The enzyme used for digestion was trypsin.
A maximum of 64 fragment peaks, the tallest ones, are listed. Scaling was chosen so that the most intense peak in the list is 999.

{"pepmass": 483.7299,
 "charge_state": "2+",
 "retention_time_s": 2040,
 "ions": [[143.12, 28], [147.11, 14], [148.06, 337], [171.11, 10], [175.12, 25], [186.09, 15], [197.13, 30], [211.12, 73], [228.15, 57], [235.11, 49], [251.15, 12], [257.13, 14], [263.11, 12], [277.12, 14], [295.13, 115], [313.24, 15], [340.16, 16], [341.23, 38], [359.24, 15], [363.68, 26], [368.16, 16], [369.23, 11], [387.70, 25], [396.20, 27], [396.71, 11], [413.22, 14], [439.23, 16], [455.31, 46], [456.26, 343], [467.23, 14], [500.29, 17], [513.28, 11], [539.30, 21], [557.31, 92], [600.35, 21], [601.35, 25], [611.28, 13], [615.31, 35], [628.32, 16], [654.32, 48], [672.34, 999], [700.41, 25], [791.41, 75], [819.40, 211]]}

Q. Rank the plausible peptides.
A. ARIN[+0.9840]TDFE
Conf.: 0.99

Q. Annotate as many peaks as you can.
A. 148.06 y1, 295.13 y2, 228.15 b2, 341.23 b3, 456.26 b4, 557.31 b5, 672.34 b6, 819.40 b7, 277.12 y2-H2O, 211.12 b2-NH3, 439.23 b4-NH3, 539.30 b5-H2O, 654.32 b6-H2O, 313.24 a3, 791.41 a7, 235.11 internal DF-CO, 263.11 internal DF